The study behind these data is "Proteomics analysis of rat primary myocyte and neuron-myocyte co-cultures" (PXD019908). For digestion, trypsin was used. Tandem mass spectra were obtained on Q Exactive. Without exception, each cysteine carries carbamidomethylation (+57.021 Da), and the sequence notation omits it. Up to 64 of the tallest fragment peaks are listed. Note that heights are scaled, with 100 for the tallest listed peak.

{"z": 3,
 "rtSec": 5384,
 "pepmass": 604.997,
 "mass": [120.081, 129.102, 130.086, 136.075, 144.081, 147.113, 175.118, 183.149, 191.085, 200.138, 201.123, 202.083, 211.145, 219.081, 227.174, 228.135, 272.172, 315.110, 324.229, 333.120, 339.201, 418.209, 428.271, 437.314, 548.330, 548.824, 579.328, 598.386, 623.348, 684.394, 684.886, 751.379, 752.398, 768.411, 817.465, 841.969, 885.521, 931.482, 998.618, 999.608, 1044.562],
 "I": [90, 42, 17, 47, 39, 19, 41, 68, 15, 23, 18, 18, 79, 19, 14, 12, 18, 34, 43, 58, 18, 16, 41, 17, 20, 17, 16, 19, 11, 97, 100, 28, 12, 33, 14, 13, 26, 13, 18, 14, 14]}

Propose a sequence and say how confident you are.
MSNIPLLLYPQDRPR
Assignment confidence: 99%
Could also be: none close

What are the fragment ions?
136.075 (imm. Y), 175.118 (y1), 191.085 (a2), 219.081 (b2), 272.172 (y2), 315.110 (b3-H2O), 324.229 (int IPL), 333.120 (b3), 428.271 (y3), 437.314 (int IPLL), 579.328 (y9++), 684.394 (y11++), 751.379 (y6-NH3), 752.398 (b7-NH3), 768.411 (y6), 931.482 (y7), 1044.562 (y8)

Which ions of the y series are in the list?
y1, y2, y3, y6, y7, y8, y9 and y11.